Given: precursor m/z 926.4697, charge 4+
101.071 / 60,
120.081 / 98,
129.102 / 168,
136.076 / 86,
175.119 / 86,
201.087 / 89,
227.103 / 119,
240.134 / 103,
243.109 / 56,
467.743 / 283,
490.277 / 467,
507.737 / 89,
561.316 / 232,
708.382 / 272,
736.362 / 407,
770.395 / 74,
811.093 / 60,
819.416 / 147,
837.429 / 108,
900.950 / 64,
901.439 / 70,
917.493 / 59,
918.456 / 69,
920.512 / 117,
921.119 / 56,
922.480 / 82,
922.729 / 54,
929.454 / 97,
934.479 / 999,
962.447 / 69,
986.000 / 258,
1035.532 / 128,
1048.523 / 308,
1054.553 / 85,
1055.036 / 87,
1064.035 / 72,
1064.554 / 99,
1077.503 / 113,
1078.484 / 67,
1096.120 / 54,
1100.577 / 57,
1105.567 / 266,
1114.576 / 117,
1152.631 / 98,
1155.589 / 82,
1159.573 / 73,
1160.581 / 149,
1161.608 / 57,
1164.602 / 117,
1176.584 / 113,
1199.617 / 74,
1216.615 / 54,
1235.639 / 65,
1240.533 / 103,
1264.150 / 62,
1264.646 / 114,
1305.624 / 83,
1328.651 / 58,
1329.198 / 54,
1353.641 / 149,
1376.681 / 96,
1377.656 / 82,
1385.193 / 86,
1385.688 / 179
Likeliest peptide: TDSRYLPEDYLGKVYGIVGTVAEQNPEFAPFAR (near certain, 99%)
Chemical formula: C169H252N42O52
Monoisotopic mass: 3701.8366 Da
Precursor mass error: +3.5 ppm
Explained intensity: 73%
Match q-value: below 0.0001
Protein match: DNA topoisomerase (Amuc_0898, B2UQJ6)
Protein positions: 334-366
Protein's organism: Akkermansia muciniphila
Neutral mass: 3701.850 Da
Annotated peaks:
101.071 / 60 Imm-Q,
120.081 / 98 Imm-F,
129.102 / 168 ?,
136.076 / 86 Imm-Y,
175.119 / 86 y1,
201.087 / 89 internal AE,
227.103 / 119 internal PE,
240.134 / 103 ?,
243.109 / 56 internal QN,
467.743 / 283 y8^2,
490.277 / 467 y4,
507.737 / 89 ?,
561.316 / 232 y5,
708.382 / 272 y6,
736.362 / 407 b6,
770.395 / 74 ?,
811.093 / 60 ?,
819.416 / 147 b14^2,
837.429 / 108 y7,
900.950 / 64 b15^2,
901.439 / 70 ?,
917.493 / 59 ?,
918.456 / 69 ?,
920.512 / 117 ?,
921.119 / 56 ?,
922.480 / 82 ?,
922.729 / 54 ?,
929.454 / 97 b16^2,
934.479 / 999 y8,
962.447 / 69 b8,
986.000 / 258 b17^2,
1035.532 / 128 b18^2,
1048.523 / 308 y9,
1054.553 / 85 ?,
1055.036 / 87 b19-18^2,
1064.035 / 72 b19^2,
1064.554 / 99 ?,
1077.503 / 113 ?,
1078.484 / 67 ?,
1096.120 / 54 ?,
1100.577 / 57 ?,
1105.567 / 266 b20-18^2,
1114.576 / 117 b20^2,
1152.631 / 98 ?,
1155.589 / 82 b21-17^2,
1159.573 / 73 ?,
1160.581 / 149 ?,
1161.608 / 57 ?,
1164.602 / 117 ?,
1176.584 / 113 y10,
1199.617 / 74 b22^2,
1216.615 / 54 ?,
1235.639 / 65 ?,
1240.533 / 103 b10,
1264.150 / 62 b23^2,
1264.646 / 114 b23^2 isotope,
1305.624 / 83 y11,
1328.651 / 58 ?,
1329.198 / 54 ?,
1353.641 / 149 b11,
1376.681 / 96 y12,
1377.656 / 82 ?,
1385.193 / 86 b25^2,
1385.688 / 179 b25^2 isotope

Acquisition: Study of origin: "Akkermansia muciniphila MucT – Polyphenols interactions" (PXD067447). Organism: Akkermansia muciniphila ATCC BAA-835. Proteins were proteolysed with trypsin. Instrument: Orbitrap Exploris 480 (fragmentation by HCD).